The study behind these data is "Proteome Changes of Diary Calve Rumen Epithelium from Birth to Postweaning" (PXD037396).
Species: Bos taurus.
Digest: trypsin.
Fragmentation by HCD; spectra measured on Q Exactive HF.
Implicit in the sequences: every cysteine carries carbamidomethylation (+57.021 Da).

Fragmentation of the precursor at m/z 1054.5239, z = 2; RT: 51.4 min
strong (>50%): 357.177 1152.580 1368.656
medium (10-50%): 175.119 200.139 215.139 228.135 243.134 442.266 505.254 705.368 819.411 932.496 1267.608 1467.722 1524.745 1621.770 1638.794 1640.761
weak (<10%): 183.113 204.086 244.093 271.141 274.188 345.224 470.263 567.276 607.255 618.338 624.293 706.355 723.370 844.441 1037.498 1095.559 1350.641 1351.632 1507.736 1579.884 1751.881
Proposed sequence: LENINGVTDGYLNSLCAVR (confidence 99%)
Formula: C89H146N26O31S
Theoretical neutral mass: 2107.0368 Da
Precursor error: -1.7 ppm
Intensity explained: 91%
Cleavages seen: 17 of 18
Source protein: Desmoplakin (DSP, E1BKT9)
Position in protein: 763-781
Observed mass: 2107.033 Da
Residues the ladder does not order: L1-E2
Peak assignments: 175.119 y1, 200.139 internal NI-CO, 215.139 a2, 228.135 internal NI, 243.134 b2, 244.093 internal EN, 271.141 internal NGV, 274.188 y2, 345.224 y3, 357.177 b3, 442.266 a4, 470.263 b4, 505.254 y4, 567.276 b5-NH3, 618.338 y5, 624.293 b6-NH3, 705.368 y6, 723.370 b7-NH3, 819.411 y7, 932.496 y8, 1095.559 y9, 1152.580 y10, 1267.608 y11, 1350.641 y12-H2O, 1351.632 y12-NH3, 1368.656 y12, 1467.722 y13, 1524.745 y14, 1621.770 y15-NH3, 1638.794 y15, 1751.881 y16